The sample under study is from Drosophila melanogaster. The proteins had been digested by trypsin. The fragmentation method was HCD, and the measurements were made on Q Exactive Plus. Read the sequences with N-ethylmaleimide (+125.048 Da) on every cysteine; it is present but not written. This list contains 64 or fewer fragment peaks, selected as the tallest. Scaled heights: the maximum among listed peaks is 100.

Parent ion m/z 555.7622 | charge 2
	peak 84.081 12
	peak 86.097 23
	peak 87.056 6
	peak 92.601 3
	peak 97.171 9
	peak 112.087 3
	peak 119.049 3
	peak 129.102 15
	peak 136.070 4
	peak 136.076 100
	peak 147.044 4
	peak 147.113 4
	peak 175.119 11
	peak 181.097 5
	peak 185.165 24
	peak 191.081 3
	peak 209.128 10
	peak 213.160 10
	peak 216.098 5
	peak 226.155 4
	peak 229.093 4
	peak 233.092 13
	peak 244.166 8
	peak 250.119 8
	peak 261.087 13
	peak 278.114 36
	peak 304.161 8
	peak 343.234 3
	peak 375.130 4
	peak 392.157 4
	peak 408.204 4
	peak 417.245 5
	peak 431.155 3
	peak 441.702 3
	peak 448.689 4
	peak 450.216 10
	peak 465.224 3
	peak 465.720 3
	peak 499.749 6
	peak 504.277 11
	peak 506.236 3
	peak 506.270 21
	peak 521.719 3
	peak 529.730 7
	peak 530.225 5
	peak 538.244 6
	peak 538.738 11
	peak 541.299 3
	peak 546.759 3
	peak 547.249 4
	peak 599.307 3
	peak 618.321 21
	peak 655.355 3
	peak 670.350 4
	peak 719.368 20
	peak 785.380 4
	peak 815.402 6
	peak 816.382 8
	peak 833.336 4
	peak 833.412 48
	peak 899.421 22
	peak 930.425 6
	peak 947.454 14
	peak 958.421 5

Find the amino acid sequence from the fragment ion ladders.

The neutral mass calculated from the precursor m/z 555.7622 and charge 2+ is 1109.510 Da.

Reading the y ions from the C-terminus, with water plus a proton (19.018) as the start:
y1 175.119: +156.101 = R
y2 304.161: +129.042 = E
y3 417.245: +113.084 = L/I
y4 504.277: +87.032 = S
y5 618.321: +114.044 = N
y6 719.368: +101.047 = T
y7 833.412: +114.044 = N
y8 947.454: +114.042 = N
From the end of the y ladder to the whole peptide (MH+): 163.06 = Y

In the b series, reading runs from the N-terminus and begins at a proton (1.007):
b2 278.114: +277.107 = a gap consistent with N + Y
b3 392.157: +114.043 = N

The peptide comes out as YNNTNSLER, calculated mass 1109.510 Da. Telling L from I takes more than these masses.

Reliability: very strong
Ion assignments:
immonium L/I	86.10
immonium N	87.06
immonium R-NH3	112.09
immonium Y	136.08
y1	175.12
internal NT	216.10
internal NN	229.09
a2	250.12
b2-NH3	261.09
b2	278.11
y2	304.16
b3-NH3	375.13
b3	392.16
y7-H2O(2+)	408.20
y3	417.25
y8-H2O(2+)	465.22
y8-NH3(2+)	465.72
y4	504.28
p-H2O(2+)	546.76
p-NH3(2+)	547.25
y5	618.32
y6	719.37
y7-H2O	815.40
y7-NH3	816.38
y7	833.41
y8-NH3	930.43
y8	947.45